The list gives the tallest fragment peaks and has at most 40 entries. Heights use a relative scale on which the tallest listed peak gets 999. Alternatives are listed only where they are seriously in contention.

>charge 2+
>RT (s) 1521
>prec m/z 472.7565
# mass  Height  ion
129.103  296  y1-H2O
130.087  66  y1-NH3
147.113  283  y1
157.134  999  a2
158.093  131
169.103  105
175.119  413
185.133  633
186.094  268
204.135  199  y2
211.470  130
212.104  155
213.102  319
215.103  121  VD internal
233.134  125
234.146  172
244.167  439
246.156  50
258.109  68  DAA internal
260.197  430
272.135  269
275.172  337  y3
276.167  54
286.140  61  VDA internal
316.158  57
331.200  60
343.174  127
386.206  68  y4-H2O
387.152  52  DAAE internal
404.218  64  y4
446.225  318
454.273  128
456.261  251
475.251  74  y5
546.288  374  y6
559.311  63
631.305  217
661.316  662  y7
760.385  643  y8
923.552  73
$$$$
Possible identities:
1. ALVDAAEAGK (confident)
Modified residues: none | Explained intensity: 47% | Bond coverage: 8 of 9 | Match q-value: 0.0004 | Protein match: Polyphosphate kinase (ppk, Q57E01) | Taxon: Brucella abortus | Observed mass: 943.498 Da | Order taken from the database: A1-L2

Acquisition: The sample analysed here came from Brucella abortus. Recorded for this sample: strain: 104-M; material: cells. Enzyme used for proteolysis: trypsin. Instrument of acquisition: Q Exactive.